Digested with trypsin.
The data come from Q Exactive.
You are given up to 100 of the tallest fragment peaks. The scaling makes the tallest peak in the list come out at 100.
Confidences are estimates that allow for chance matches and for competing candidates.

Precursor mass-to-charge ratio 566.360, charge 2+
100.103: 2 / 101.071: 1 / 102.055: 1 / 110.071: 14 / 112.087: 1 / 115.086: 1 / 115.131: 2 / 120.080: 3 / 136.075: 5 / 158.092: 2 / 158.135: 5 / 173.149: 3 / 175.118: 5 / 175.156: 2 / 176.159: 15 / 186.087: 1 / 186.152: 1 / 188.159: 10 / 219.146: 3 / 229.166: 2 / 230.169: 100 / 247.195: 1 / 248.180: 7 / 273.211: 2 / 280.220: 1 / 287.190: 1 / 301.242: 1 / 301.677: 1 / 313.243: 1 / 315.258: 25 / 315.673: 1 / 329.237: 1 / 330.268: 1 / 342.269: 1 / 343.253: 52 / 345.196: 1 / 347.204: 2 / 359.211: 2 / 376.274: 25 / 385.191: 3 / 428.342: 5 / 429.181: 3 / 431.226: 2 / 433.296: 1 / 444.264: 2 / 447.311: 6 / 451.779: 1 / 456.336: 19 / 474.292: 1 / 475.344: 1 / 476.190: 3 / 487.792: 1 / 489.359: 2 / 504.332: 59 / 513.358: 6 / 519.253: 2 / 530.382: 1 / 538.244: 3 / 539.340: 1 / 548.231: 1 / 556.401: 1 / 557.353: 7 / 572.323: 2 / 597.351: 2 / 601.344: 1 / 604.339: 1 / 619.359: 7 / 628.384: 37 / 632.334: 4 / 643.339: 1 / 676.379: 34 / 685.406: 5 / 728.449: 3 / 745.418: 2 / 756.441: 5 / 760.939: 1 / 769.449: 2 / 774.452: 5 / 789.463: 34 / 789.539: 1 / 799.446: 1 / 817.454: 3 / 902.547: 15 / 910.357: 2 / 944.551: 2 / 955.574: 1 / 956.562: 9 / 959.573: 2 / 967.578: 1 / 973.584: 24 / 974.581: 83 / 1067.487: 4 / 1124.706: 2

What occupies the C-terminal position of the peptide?
K, that is, lysine.

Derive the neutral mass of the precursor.
With 1.00728 as the proton mass, (m/z − 1.00728) × 2 = 1130.705 Da.

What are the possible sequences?
1. [TMT6plex]-LIGDGAK[TMT6plex] (prob. 0.99)

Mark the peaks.
| m/z | ion |
|---|---|
| 230.169 | whole tag |
| 315.258 | a1 |
| 343.253 | b1 |
| 376.274 | y1 |
| 428.342 | a2 |
| 447.311 | y2 |
| 456.336 | b2 |
| 504.332 | y3 |
| 513.358 | b3 |
| 557.353 | precursor-H2O 2+ |
| 601.344 | y4-H2O |
| 619.359 | y4 |
| 628.384 | b4 |
| 676.379 | y5 |
| 685.406 | b5 |
| 728.449 | a6 |
| 756.441 | b6 |
| 789.463 | y6 |

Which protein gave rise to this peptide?
Endoplasmic reticulum chaperone BIP (NEMVEDRAFT_v1g216823, A7SSL5), residues 80 to 86.

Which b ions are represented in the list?
b1, b2, b3, b4, b5 and b6.